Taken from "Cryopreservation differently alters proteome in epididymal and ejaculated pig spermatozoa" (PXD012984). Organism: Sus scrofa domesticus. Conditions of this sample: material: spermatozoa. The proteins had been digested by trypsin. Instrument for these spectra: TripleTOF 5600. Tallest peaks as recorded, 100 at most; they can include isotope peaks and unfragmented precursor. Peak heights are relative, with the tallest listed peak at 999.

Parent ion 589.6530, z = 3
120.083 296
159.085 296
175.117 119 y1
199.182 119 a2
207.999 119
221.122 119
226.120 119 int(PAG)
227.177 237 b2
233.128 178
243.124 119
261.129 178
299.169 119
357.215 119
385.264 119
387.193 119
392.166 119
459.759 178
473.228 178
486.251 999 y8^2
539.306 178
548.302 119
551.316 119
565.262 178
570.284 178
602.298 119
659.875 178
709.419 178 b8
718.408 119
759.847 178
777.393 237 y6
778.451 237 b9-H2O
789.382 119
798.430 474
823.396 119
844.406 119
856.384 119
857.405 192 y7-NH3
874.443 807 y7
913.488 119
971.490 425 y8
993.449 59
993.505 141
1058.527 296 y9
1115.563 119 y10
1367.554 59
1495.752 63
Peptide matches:
- LLLGSPAGSPPSSLWER [90%]
Elemental formula: C80H127N21O24; Mass error: +0.5 ppm; Matched intensity: 45%; Bond coverage: 7 of 16; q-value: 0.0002; Measured neutral mass: 1765.937 Da